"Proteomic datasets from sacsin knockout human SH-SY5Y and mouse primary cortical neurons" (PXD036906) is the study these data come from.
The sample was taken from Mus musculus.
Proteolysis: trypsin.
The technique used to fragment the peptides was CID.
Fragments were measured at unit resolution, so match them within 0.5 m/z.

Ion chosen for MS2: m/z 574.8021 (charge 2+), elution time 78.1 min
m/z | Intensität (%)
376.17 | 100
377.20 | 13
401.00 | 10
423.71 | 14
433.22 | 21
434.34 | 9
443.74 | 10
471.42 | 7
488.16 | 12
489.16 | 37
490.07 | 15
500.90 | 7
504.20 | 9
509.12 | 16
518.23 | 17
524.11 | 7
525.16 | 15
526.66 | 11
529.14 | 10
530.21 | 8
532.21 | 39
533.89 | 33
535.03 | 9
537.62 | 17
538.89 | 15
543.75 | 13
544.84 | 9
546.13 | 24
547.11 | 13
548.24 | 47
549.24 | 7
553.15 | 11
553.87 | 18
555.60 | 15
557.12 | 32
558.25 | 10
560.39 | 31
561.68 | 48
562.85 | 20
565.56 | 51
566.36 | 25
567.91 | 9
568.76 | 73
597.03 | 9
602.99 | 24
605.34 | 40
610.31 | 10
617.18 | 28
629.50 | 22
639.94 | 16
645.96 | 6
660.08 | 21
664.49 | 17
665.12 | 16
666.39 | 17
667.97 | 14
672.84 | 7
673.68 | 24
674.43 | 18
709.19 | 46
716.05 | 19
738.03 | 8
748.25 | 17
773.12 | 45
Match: [Acetyl]-MEWNGLK[TMT6plex]
ID confidence: very high
PTMs: acetylation on the N-terminus and a TMT 6/10/11-plex tag on K7
Molecular formula: C49[13C]4H82N11[15N]O14S
Intensity explained: 25%
Backbone bonds with an ion: 3 of 6
From protein: ELAV-like protein 4 (Elavl4, Q61701)
Observed mass: 1147.590 Da
Assignments: 376.17 y1, 489.16 y2, 546.13 y3, 602.99 b4, 773.12 b6, 660.08 b5 or y4, 565.56 precursor-H2O^2+, 377.20 y1 isotope, 490.07 y2 isotope